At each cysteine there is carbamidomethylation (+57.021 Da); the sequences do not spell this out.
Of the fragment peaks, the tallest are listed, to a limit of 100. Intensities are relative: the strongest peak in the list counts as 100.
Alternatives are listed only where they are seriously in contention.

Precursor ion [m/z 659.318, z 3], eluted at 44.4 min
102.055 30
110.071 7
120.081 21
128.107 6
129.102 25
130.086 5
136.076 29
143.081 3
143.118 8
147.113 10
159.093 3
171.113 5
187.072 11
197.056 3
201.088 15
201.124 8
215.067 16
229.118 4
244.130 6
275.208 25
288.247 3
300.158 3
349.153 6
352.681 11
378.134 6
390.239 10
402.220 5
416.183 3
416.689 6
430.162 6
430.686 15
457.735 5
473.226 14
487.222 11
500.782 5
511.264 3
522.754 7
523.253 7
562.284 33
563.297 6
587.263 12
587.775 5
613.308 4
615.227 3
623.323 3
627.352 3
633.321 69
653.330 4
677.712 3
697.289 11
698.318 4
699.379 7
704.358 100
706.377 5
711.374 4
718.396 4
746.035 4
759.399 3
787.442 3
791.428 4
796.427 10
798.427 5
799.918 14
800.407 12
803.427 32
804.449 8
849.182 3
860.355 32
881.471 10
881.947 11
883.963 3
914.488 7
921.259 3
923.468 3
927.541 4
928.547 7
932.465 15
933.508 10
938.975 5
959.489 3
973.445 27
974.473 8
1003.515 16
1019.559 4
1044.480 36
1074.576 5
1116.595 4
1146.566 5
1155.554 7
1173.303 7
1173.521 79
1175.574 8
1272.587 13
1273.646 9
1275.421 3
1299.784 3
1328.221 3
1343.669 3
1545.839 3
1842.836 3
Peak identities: y1 147.113 | y2 275.208 | y3 390.239 | y5 562.284 | y6 633.321 | y7 704.358 | y7++ 352.681 | y8 803.427 | y8++ 402.220 | y9 932.465 | y10 1003.515 | y11 1116.595 | y14++ 799.918 | y16++ 938.975 | b2 215.067 | b3 378.134 | b5 697.289 | b5++ 349.153 | b6 860.355 | b6++ 430.686 | b7 973.445 | b7++ 487.222 | b8 1044.480 | b9 1173.521 | b9++ 587.263 | b10 1272.587 | y1-H2O 129.102 | y1-NH3 130.086 | y4-H2O++ 244.130 | y9-H2O++ 457.735 | b2-H2O 197.056 | a2 187.072 | internal-AA 143.081 | internal-VA-CO 143.118 | internal-VA 171.113 | internal-AE 201.088 | internal-EV-CO 201.124 | internal-EV 229.118 | internal-AEV 300.158 | imm E 102.055 | imm Y 136.076
Putative peptide: [+42.0106]-GDYYRYLAEVAAGDDKK, 99%
Modifications: acetylation on the N-terminus | Calculated monoisotopic mass: 1974.9323 Da | Share of listed intensity explained: 70% | Backbone bonds with an ion: 14 of 16 | Protein: 14-3-3 protein zeta/delta (YWHAZ, P63104) | Protein positions: 123-139 | Neutral mass: 1974.932 Da

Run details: The sample was prepared from Homo sapiens. The proteins underwent trypsin digestion. Peptide fragmentation: HCD.